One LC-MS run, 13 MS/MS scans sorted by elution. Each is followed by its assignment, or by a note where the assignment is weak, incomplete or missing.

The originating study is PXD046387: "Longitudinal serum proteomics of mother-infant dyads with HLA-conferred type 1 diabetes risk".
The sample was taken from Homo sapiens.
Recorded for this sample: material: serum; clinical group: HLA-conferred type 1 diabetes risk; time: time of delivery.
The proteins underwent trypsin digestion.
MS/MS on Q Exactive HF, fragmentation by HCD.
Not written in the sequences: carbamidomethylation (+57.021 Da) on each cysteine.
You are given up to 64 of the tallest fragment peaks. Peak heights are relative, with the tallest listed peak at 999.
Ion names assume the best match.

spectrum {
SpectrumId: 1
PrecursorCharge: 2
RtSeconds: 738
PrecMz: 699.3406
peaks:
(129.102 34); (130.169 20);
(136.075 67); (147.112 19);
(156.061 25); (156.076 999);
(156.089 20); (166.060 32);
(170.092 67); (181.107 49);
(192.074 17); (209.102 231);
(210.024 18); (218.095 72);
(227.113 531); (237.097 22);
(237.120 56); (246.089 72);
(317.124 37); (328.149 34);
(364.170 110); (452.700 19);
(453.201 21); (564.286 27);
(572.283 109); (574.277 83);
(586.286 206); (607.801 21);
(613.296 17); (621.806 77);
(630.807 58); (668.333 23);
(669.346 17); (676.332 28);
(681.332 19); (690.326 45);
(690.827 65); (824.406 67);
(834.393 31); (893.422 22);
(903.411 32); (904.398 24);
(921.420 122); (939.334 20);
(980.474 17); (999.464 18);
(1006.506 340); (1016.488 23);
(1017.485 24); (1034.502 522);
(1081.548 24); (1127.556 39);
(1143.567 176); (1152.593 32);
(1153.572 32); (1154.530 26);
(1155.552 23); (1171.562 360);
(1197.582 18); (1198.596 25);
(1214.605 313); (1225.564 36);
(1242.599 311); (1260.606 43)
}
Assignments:
  136.075 Y immonium
  156.076 y1
  209.102 y2-H2O
  218.095 a2
  227.113 y2
  246.089 b2
  317.124 b3
  364.170 y3
  452.700 b8-NH3^2
  453.201 b8-NH3^2 iso1
  564.286 y5
  574.277 b5
  586.286 b10^2
  613.296 b11-NH3^2
  621.806 b11^2
  690.326 precursor-H2O^2
  690.827 precursor-NH3^2
  824.406 y7
  834.393 b7
  893.422 a8
  903.411 b8-H2O
  904.398 b8-NH3
  921.420 b8
  1006.506 a9
  1016.488 b9-H2O
  1017.485 b9-NH3
  1034.502 b9
  1081.548 y9
  1143.567 a10
  1152.593 y10
  1154.530 b10-NH3
  1171.562 b10
  1214.605 a11
  1225.564 b11-NH3
  1242.599 b11
Possible peptides: {"NMATRPYSIHAH": "confident, 99%"}

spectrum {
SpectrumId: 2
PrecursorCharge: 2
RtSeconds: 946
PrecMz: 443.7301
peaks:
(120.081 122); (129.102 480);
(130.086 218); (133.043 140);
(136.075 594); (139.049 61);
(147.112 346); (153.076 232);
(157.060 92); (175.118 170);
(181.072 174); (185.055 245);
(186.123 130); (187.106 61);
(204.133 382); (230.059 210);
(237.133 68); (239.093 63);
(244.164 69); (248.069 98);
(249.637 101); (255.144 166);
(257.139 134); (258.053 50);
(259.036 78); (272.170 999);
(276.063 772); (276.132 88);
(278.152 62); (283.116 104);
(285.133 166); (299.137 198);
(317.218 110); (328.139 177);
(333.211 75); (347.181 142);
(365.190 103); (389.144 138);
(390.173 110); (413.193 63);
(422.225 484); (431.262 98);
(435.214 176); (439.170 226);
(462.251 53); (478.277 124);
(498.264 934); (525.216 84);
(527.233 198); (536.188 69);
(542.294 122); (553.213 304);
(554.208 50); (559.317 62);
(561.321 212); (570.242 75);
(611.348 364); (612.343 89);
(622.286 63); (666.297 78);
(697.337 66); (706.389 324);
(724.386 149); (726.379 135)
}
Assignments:
  120.081 F immonium
  129.102 y1-H2O
  130.086 y1-NH3
  147.112 y1
  153.076 a1
  181.072 b1
  186.123 y2-H2O
  187.106 y2-NH3
  204.133 y2
  317.218 y3
  328.139 b2
  431.262 y4
  435.214 precursor-NH3^2
  439.170 b3-NH3
  542.294 y5-NH3
  553.213 b4-NH3
  559.317 y5
  570.242 b4
  666.297 b5-NH3
  706.389 y6
Possible peptides: {"[Carbamyl]-HFQNLGK": "fairly confident, 90%"}

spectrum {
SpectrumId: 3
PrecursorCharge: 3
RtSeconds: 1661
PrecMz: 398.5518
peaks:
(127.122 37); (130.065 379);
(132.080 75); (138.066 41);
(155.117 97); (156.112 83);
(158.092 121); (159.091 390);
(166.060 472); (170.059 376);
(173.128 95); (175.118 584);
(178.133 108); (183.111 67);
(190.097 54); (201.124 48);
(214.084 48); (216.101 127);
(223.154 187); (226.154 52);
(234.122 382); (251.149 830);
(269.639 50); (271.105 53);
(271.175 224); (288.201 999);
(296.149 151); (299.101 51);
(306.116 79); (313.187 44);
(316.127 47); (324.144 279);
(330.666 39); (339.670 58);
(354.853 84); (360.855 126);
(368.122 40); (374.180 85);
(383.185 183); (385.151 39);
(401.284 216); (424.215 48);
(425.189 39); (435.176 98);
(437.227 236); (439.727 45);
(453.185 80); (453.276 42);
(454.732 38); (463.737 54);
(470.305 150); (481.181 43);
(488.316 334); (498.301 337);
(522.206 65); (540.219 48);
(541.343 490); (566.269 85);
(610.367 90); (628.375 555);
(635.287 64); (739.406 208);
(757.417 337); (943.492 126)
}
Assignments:
  155.117 int. S[Dehydrated]L-CO
  158.092 y1-NH3
  159.091 W immonium
  175.118 y1
  183.111 int. S[Dehydrated]L
  223.154 a2
  251.149 b2
  271.175 y5^2
  288.201 y2
  296.149 int. HW-CO
  316.127 int. WE
  324.144 int. HW
  360.855 y9^3
  401.284 y3
  435.176 int. HWE-H2O
  437.227 b3
  453.185 int. HWE
  453.276 y4-NH3
  463.737 y8-NH3^2
  470.305 y4
  540.219 int. HWES
  541.343 y5
  566.269 b4
  610.367 y6-H2O
  628.375 y6
  635.287 b5-H2O
  739.406 y7-H2O
  757.417 y7
  943.492 y8
Possible peptides: {"IHWESAS[Dehydrated]LLR": "leaning, 75%", "IHWES[Dehydrated]ASLLR": "doubtful, 15%"}

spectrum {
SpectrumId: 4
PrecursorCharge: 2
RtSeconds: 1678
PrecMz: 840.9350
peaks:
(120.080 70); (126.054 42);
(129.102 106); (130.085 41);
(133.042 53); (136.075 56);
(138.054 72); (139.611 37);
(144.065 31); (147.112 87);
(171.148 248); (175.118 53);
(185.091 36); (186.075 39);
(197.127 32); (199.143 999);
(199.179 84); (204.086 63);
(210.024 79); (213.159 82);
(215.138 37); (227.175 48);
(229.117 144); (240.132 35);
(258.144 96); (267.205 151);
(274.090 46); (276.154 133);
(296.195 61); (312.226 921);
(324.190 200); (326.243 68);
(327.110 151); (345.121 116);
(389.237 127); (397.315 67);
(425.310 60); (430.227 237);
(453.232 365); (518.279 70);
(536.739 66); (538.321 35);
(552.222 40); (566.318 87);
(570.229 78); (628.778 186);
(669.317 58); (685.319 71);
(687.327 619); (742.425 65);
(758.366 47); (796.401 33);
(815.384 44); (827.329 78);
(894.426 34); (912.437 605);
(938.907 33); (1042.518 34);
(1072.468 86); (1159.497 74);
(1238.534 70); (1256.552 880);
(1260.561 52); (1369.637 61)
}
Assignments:
  129.102 y1-H2O
  130.085 y1-NH3
  133.042 C(cam) immonium
  147.112 y1
  171.148 a2
  185.091 int. PS
  199.143 b2
  199.179 int. LL-CO
  213.159 int. VL
  227.175 int. LL
  258.144 y2-H2O
  276.154 y2
  312.226 b3
  326.243 int. VLL
  327.110 int. PSC-H2O
  345.121 int. PSC
  397.315 a4
  425.310 b4
  430.227 y4
  536.739 y11^2
  570.229 int. PSCPGA
  628.778 y13^2
  669.317 y7-H2O
  685.319 y14^2
  687.327 y7
  758.366 y8
  815.384 y9
  894.426 y10-H2O
  912.437 y10
  1072.468 y11
  1159.497 y12
  1238.534 y13-H2O
  1256.552 y13
  1369.637 y14
Possible peptides: {"VVLLPSCPGAP[Oxidation]GSPGEK": "leaning, 70%"}

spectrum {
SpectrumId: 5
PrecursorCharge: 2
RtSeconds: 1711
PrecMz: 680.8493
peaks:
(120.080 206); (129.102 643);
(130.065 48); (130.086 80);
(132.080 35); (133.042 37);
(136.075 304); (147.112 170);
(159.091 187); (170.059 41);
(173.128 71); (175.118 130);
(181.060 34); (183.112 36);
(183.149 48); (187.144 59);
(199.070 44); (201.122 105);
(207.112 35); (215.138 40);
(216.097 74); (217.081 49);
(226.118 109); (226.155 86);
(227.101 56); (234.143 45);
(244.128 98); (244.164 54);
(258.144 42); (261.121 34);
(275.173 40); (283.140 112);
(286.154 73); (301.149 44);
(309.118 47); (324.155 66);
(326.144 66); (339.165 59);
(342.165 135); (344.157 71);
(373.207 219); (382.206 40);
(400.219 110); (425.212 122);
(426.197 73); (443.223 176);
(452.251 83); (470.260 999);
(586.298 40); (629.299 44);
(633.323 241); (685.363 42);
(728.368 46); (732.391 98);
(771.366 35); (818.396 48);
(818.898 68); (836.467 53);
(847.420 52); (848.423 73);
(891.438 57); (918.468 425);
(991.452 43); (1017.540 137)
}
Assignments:
  129.102 y1-H2O
  130.086 y1-NH3
  136.075 Y immonium
  147.112 y1
  159.091 W immonium
  227.101 int. PE
  244.128 int. DK
  258.144 y2-H2O
  261.121 int. YP
  286.154 int. VW
  324.155 int. PPE
  326.144 b3-H2O
  344.157 b3
  373.207 y3
  425.212 b4-H2O
  426.197 b4-NH3
  443.223 b4
  452.251 y4-H2O
  470.260 y4
  629.299 b5
  633.323 y5
  728.368 b6
  732.391 y6
  891.438 b7
  918.468 y7
  1017.540 y8
Possible peptides: {"[Carbamyl]-GDKVWVYPPEK": "fairly confident, 85%"}

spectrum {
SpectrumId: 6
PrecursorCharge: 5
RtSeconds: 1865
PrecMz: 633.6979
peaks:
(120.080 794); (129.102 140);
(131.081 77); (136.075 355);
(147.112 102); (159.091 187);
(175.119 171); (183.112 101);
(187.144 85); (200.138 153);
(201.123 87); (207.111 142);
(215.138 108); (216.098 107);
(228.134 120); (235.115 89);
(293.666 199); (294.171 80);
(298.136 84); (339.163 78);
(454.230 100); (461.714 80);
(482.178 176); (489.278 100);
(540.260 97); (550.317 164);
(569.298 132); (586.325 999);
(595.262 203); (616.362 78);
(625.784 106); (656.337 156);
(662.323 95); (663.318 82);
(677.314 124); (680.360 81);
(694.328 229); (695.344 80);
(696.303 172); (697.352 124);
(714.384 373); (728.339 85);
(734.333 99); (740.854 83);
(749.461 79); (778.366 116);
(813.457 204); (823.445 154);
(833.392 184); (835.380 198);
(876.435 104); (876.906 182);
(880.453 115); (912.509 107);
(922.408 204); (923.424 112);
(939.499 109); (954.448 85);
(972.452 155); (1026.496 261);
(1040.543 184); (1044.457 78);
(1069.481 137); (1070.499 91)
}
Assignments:
  120.080 F immonium
  136.075 Y immonium
  159.091 W immonium
  175.119 y1
  298.136 b5^2
  339.163 y4^2
  461.714 y7^2
  482.178 b4
  540.260 y3
  595.262 b5
  677.314 y4
  694.328 b6
  696.303 y18^3
  778.366 y5
  835.380 y6
  876.435 b8-H2O
  922.408 y7
  1069.481 y8
Possible peptides: {"CSPHLVLSALTSDNHGATYAFSGTHYW[Oxidation]R": "tentative, 40%"}

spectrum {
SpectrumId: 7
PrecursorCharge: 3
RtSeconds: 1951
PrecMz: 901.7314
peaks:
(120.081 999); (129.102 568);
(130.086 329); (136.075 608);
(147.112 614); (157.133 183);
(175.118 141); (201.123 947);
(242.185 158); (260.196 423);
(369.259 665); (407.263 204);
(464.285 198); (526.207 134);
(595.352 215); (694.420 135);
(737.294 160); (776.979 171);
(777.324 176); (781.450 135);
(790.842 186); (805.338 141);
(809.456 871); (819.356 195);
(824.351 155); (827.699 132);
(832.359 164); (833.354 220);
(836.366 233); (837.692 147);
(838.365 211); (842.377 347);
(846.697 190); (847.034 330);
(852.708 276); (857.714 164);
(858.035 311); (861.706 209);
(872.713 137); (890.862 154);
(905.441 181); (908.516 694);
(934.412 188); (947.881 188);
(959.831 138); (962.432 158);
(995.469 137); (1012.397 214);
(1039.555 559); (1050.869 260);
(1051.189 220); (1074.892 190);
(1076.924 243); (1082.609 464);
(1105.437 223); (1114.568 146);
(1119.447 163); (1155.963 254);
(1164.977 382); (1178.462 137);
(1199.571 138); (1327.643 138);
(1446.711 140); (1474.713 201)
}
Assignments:
  120.081 F immonium
  129.102 y1-H2O
  130.086 y1-NH3
  147.112 y1
  242.185 y2-H2O
  260.196 y2
  369.259 b3
  407.263 y3
  595.352 b5
  694.420 b6
  781.450 a7
  809.456 b7
  908.516 b8
  1039.555 b9
Possible peptides: {"LVRPEVDVMCTAFHDNEETFLK with an iron(III) ion in place of three protons (+52.911 Da) (unlocalised)": "fairly confident, 90%"}

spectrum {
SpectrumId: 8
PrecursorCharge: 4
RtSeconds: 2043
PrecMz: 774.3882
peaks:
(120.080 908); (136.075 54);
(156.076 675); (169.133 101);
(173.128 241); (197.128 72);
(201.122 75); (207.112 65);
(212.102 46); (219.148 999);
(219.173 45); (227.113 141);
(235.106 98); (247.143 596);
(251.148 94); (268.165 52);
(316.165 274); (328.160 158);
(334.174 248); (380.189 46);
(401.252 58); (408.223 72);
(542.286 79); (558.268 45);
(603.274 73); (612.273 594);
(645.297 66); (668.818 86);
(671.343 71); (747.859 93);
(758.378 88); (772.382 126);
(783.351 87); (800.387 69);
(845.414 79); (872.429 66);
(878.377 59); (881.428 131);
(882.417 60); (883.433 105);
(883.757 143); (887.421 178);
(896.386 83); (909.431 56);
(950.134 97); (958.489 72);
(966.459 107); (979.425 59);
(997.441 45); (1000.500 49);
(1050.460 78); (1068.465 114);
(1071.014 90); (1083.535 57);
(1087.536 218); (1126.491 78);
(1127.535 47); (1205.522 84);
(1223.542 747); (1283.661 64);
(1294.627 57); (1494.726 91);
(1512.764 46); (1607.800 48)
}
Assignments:
  120.080 F immonium
  136.075 Y immonium
  156.076 y1
  169.133 int. PV-CO
  173.128 int. SL-CO
  197.128 int. PV
  201.122 int. SL
  207.112 int. FS-CO
  219.148 a2
  227.113 y2
  235.106 int. FS
  247.143 b2
  251.148 int. IH
  268.165 int. PVA
  316.165 b3-H2O
  328.160 y3
  334.174 b3
  380.189 int. HLE
  542.286 y5
  603.274 y11-H2O^2
  612.273 y11^2
  668.818 y12^2
  747.859 y14^2
  772.382 y7
  872.429 y17-H2O^2
  881.428 y17^2
  883.433 y25^3
  909.431 y8
  950.134 y27^3
  966.459 y9
  1071.014 y20^2
  1126.491 y10
  1205.522 y11-H2O
  1223.542 y11
Possible peptides: {"VFSLSGSYIHLEPVAGTLPCGHTETITAH": "confident, 99%"}

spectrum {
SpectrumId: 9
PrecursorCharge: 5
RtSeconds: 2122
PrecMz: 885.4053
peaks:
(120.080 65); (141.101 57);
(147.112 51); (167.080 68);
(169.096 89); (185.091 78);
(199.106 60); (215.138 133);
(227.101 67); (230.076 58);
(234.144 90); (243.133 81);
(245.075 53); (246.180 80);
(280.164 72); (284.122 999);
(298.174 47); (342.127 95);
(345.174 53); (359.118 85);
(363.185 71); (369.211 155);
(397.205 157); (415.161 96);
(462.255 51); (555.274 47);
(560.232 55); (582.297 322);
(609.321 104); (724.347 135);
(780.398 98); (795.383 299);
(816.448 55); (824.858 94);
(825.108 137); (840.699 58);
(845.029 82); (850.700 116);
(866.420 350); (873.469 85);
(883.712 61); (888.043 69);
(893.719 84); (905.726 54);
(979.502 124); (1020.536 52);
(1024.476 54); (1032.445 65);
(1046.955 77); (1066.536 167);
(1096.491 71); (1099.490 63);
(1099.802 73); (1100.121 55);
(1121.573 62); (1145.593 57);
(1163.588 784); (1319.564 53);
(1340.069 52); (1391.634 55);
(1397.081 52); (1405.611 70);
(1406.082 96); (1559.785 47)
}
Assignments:
  120.080 F immonium
  147.112 y1
  234.144 y2
  280.164 int. LPS-H2O
  284.122 int. PAD
  298.174 int. LPS
  345.174 y3-H2O
  359.118 int. END
  363.185 y3
  369.211 int. PSLA
  397.205 int. PADL
  415.161 int. MPAD
  462.255 y4
  555.274 int. PSLAAD
  582.297 y11^2
  609.321 y5
  724.347 y6
  780.398 y15^2
  795.383 y7
  866.420 y8
  979.502 y9
  1066.536 y10
  1163.588 y11
  1559.785 y15
Possible peptides: {"ECCEK[Hex]PLLEKSHCIAEVENDEMPADLPSLAADFVESK": "doubtful, 25%", "ECCEKPLLEK[Hex]SHCIAEVENDEMPADLPSLAADFVESK": "doubtful, 10%"}

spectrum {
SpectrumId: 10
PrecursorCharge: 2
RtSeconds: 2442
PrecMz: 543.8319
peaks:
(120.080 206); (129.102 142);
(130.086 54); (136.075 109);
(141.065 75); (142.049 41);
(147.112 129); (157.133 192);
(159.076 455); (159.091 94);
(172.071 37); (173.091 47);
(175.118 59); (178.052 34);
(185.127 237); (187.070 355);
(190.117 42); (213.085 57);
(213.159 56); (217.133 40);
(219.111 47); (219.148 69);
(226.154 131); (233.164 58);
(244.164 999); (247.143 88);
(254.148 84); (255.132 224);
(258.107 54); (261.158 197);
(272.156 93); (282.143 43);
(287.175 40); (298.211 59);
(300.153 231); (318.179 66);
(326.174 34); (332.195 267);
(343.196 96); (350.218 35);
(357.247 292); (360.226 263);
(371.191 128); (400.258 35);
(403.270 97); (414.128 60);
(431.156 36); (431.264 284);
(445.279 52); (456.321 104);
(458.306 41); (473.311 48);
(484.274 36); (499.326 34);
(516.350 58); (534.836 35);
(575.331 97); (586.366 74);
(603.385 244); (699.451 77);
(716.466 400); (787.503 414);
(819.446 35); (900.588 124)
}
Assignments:
  120.080 F immonium
  129.102 y1-H2O
  130.086 y1-NH3
  147.112 y1
  157.133 int. AL-CO
  159.076 a2
  185.127 int. AL
  187.070 b2
  213.159 int. VL
  219.148 int. FV-CO
  226.154 y2-H2O
  233.164 int. LF-CO
  244.164 y2
  247.143 int. FV
  261.158 int. LF
  272.156 a3
  282.143 b3-H2O
  298.211 int. LAL
  300.153 b3
  332.195 int. ALF
  343.196 a4
  357.247 y3
  360.226 int. LFV
  371.191 b4
  431.264 int. ALFV
  445.279 int. LALF
  473.311 int. LFVL
  484.274 b5
  603.385 y5
  716.466 y6
  787.503 y7
  900.588 y8
Possible peptides: {"N[Deamidated]ALALFVLPK": "confident, 98%"}

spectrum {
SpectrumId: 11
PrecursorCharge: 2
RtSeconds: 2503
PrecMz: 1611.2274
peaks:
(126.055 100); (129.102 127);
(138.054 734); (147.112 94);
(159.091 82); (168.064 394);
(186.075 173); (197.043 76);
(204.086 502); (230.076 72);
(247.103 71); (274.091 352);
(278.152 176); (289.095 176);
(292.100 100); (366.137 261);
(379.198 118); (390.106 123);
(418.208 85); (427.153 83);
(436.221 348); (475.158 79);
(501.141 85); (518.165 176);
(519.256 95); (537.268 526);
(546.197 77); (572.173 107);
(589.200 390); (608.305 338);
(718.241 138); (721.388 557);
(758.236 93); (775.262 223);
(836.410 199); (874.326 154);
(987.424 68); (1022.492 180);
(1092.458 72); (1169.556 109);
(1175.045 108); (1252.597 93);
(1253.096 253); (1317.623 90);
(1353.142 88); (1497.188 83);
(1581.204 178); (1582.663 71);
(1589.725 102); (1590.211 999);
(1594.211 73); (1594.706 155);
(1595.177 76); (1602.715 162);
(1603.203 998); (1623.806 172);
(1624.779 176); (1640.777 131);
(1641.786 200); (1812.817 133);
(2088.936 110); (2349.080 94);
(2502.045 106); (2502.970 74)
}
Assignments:
  129.102 y1-H2O
  147.112 y1
  159.091 W immonium
  230.076 b2
  278.152 y2
  379.198 y3
  390.106 b3
  418.208 y4-H2O
  436.221 y4
  501.141 b4-NH3
  518.165 b4
  519.256 y5-H2O
  537.268 y5
  572.173 b5-NH3
  589.200 b5
  608.305 y6
  718.241 b6
  721.388 y7
  758.236 b7-NH3
  775.262 b7
  836.410 y8
  874.326 b8
  987.424 b9
  1022.492 y9
  1169.556 y10
  1252.597 y21^2
  1253.096 y21^2 iso1
  1602.715 precursor-NH3^2
  1640.777 y13
  1641.786 y13 iso1
  1812.817 y15
Possible peptides: {"[Carbamyl]-GECQAEGVLFFQGDREWFWDLATGTMK": "fairly confident, 90%"}

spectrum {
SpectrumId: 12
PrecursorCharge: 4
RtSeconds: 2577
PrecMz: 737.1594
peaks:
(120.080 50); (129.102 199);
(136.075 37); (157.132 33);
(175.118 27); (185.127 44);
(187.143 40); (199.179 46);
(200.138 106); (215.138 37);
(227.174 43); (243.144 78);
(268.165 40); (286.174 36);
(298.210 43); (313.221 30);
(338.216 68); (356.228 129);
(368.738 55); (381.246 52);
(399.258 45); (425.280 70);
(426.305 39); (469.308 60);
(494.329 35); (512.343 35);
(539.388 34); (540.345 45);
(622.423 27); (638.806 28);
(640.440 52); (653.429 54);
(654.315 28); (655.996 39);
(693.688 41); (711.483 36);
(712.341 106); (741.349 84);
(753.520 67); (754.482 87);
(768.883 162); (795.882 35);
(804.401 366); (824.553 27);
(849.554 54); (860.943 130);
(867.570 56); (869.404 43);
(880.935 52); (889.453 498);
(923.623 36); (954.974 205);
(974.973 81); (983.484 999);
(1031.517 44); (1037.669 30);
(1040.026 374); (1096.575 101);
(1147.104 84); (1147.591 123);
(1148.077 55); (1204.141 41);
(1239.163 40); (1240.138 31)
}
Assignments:
  120.080 F immonium
  136.075 Y immonium
  157.132 int. IA-CO
  175.118 y1
  185.127 int. IA
  187.143 int. LT-CO
  199.179 int. LI-CO
  215.138 int. LT
  227.174 int. LI
  243.144 b2
  268.165 int. ALT-H2O
  286.174 int. ALT
  298.210 int. LIA
  338.216 b3-H2O
  356.228 b3
  368.738 b7-H2O^2
  399.258 int. IALT
  425.280 b8-H2O^2
  426.305 int. KLIA
  469.308 b4
  540.345 b5
  638.806 y10^2
  653.429 b6
  654.315 y5
  655.996 y17^3
  693.688 y18^3
  712.341 y11^2
  741.349 y6
  754.482 b7
  768.883 y12^2
  795.882 y13-NH3^2
  804.401 y13^2
  849.554 b8-H2O
  860.943 y14^2
  867.570 b8
  869.404 y7
  880.935 y15-NH3^2
  889.453 y15^2
  954.974 y16^2
  974.973 y17-NH3^2
  983.484 y17^2
  1031.517 y18-NH3^2
  1037.669 b10
  1040.026 y18^2
  1096.575 y19^2
  1147.104 y20^2
  1239.163 y22^2
Possible peptides: {"[Carbamyl]-AKLIALTLLGMGLALFRNHQSSYQTR": "leaning, 75%", "AK[Carbamyl]LIALTLLGMGLALFRNHQSSYQTR": "doubtful, 10%"}

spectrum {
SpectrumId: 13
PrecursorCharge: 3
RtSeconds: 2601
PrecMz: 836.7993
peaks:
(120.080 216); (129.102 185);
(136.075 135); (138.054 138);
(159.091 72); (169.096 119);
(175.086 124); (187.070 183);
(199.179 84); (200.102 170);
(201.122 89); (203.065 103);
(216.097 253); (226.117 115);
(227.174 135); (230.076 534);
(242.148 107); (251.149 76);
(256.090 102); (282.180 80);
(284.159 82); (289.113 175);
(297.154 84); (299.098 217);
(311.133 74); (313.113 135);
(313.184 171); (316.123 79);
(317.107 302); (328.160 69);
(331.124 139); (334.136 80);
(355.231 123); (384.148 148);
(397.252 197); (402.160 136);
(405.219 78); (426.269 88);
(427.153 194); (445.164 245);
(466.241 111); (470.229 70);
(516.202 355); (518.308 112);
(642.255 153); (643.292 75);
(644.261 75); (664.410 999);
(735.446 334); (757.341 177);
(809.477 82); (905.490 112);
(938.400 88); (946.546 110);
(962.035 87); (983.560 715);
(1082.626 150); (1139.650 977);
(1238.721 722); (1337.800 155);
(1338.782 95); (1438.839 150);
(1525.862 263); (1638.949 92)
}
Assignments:
  120.080 F immonium
  129.102 y1-H2O
  169.096 int. AP
  199.179 int. LL-CO
  200.102 int. QA
  201.122 int. LS
  203.065 int. DS
  216.097 int. SQ
  226.117 int. APG
  227.174 int. LL
  230.076 b2
  242.148 int. QL
  251.149 int. LH
  289.113 a3
  299.098 b3-H2O
  313.113 int. DSQ-H2O
  313.184 int. AQL
  317.107 b3
  328.160 int. QAQ
  331.124 int. DSQ
  355.231 int. QLL
  397.252 y3
  402.160 int. DSQA
  405.219 int. PGLH
  426.269 int. AQLL
  427.153 b4-H2O
  445.164 b4
  516.202 b5
  518.308 int. PGLHL
  644.261 b6
  664.410 y6
  735.446 y7
  757.341 b7
  983.560 y9
  1082.626 y10
  1139.650 y11
  1238.721 y12
  1438.839 y14
  1525.862 y15
  1638.949 y16
Possible peptides: {"[Carbamyl]-ADSQAQLLLSTVVGVFTAPGLHLK": "fairly confident, 90%"}